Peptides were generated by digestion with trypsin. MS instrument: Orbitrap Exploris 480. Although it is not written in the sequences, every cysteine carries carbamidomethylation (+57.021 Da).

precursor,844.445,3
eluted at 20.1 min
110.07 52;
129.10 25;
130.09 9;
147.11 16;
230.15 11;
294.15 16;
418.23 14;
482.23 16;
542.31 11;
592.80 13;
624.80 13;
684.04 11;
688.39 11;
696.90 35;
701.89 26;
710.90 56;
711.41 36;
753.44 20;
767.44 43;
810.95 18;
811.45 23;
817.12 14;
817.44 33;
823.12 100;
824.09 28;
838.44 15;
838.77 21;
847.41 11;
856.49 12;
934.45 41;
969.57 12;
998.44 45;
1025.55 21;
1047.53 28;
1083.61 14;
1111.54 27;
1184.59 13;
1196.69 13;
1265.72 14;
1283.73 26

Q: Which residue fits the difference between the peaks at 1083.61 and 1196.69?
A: Difference 113.08, in line with leucine or isoleucine (L/I) (residue mass 113.08).

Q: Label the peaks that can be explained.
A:
147.11	y1 +K
294.15	y2 +M(ox)
482.23	y4 +ST
998.44	y9
1111.54	y10 +L
624.80	y11++ +H
856.49	b7
969.57	b8 +I
1083.61	b9 +N
542.31	b9++
1196.69	b10 +L
1283.73	b11 +S
710.90	b12++ +H
767.44	b13++ +L
810.95	b14++ +S
1025.55	b18++
129.10	y1-H2O
130.09	y1-NH3
230.15	y2-CH4SO
418.23	y4-CH4SO
847.41	y8-CH4SO
934.45	y9-CH4SO
1047.53	y10-CH4SO
592.80	y11-CH4SO++
1265.72	b11-H2O
701.89	b12-H2O++
1184.59	b21-NH3++
838.44	precursor-H2O+++
838.77	precursor-NH3+++
110.07	immonium H
811.45	b14++ iso1

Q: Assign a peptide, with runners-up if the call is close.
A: RLSKLEEINLSHLSSLNDSTM(ox)K
Match probability: 99%

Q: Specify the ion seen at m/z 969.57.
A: The ion at m/z 969.57 is b8, corresponding to the first 8 residues (RLSKLEEI), charge 1+.

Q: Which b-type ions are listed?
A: b7, b8, b9, b10, b11, b12, b13, b14 and b18.

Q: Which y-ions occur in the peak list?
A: y1, y2, y4, y9, y10 and y11.